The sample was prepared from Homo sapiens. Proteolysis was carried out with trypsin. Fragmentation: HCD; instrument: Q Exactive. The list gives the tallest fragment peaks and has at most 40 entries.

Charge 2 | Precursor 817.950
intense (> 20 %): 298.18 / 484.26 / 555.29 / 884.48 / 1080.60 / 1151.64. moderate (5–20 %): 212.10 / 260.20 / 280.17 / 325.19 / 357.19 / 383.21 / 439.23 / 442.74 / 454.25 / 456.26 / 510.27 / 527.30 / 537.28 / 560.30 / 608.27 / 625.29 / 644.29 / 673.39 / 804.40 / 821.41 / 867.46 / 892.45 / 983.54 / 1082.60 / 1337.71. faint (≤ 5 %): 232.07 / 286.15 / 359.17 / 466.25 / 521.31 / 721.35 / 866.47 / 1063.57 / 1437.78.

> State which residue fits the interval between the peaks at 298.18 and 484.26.
The two peaks differ by 186.08; this matches tryptophan (W), residue mass 186.08.

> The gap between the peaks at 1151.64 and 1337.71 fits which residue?
The gap amounts to 186.07; the matching residue is tryptophan (W) at residue mass 186.08.

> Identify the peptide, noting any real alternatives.
TPVWAPVPNLNADLK
Estimated probability: 99%

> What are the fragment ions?
int(PN)	212.10
y2	260.20
b3-H2O	280.17
int(VW)	286.15
b3	298.18
int(PNL)	325.19
int(VWA)	357.19
int(PVW)	383.21
y8++	442.74
int(PVWA)	454.25
a4	456.26
b4-H2O	466.25
b4	484.26
int(PNLNA)	510.27
int(PVPNL)	521.31
b5-H2O	537.28
b5	555.29
y5	560.30
int(PNLNAD)	625.29
y6	673.39
y8-H2O	866.47
y8-NH3	867.46
y8	884.48
y9	983.54
y10-NH3	1063.57
y10	1080.60
y11	1151.64
y12	1337.71

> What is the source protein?
Protein transport protein Sec24B (SEC24B, O95487), residues 537 to 551.

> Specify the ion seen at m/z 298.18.
m/z 298.18 is labelled b3, which refers to the first 3 residues (TPV), charge 1+.